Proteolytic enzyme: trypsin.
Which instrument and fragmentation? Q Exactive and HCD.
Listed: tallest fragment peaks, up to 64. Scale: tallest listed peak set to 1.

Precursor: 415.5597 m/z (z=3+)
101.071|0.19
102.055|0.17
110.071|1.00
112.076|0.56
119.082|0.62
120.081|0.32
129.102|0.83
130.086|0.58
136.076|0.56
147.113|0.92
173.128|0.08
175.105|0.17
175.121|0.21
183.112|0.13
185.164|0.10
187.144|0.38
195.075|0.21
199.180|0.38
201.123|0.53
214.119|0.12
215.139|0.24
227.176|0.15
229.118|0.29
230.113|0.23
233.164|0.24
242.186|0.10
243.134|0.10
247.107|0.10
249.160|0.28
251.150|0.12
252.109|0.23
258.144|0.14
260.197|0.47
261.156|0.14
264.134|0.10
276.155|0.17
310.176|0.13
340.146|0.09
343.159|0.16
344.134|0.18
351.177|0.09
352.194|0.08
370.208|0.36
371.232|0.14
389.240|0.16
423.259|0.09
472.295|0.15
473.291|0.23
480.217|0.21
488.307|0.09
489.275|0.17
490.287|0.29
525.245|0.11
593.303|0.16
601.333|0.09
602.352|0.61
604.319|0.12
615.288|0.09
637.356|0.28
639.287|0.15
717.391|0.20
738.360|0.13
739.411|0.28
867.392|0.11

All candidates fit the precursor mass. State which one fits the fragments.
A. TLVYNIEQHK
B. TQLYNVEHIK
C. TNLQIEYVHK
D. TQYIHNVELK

D, sequence TQYIHNVELK.

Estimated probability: 99%
Labelled peaks:
101.071 imm(Q)
102.055 imm(E)
110.071 imm(H)
129.102 y1-H2O
130.086 y1-NH3
136.076 imm(Y)
147.113 y1
230.113 b2
242.186 y2-H2O
260.197 y2
343.159 NVE internal
351.177 HNV internal
370.208 y6^2+
371.232 y3-H2O
389.240 y3
480.217 HNVE internal
488.307 y4
602.352 y5
739.411 y6